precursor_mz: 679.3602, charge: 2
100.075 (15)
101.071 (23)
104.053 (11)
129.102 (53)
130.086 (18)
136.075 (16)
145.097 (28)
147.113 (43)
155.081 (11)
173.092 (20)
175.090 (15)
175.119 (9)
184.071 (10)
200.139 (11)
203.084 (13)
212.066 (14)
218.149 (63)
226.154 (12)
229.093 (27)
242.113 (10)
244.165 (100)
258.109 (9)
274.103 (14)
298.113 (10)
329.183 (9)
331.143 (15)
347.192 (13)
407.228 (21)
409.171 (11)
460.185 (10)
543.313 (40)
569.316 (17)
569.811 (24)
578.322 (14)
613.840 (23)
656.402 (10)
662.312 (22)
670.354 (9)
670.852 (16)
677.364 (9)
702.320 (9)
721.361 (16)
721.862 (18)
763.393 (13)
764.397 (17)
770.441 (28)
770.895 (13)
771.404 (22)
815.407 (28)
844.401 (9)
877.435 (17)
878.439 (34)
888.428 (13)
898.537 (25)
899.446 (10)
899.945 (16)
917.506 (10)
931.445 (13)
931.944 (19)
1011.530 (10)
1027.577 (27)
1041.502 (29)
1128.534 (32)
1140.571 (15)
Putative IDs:
- MAQEKNLPVEAK	99%
PTMs: none; Elemental formula: C58H100N16O19S; Theoretical neutral mass: 1356.7071 Da; Precursor error: -0.9 ppm; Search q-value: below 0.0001; Observed mass: 1356.706 Da; Residues the ladder does not order: P8-V9
Peak assignments: imm Q at 101.071 | imm M at 104.053 | y1-H2O at 129.102 | y1-NH3 at 130.086 | y1 at 147.113 | a2 at 175.090 | y2-H2O at 200.139 | b2 at 203.084 | y2 at 218.149 | internal QE at 258.109 | y3-H2O at 329.183 | b3 at 331.143 | y3 at 347.192 | b4 at 460.185 | y5 at 543.313 | y10-H2O^2 at 569.316 | y10-NH3^2 at 569.811 | y10^2 at 578.322 | y11^2 at 613.840 | y6 at 656.402 | prec-H2O^2 at 670.354 | prec-NH3^2 at 670.852 | b6 at 702.320 | y7 at 770.441 | b7 at 815.407 | y8 at 898.537 | b9 at 1011.530 | y9 at 1027.577 | b10 at 1140.571

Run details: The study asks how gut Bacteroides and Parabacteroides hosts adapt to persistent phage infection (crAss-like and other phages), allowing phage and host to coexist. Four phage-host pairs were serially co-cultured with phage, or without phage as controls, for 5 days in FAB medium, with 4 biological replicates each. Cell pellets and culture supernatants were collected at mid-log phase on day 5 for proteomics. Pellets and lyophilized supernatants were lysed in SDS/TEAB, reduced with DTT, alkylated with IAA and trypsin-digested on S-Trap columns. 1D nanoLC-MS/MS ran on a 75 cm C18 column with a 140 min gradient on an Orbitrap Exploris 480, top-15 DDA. Protease for the digest: trypsin. Precursors were fragmented using HCD; instrument: Orbitrap Exploris 480.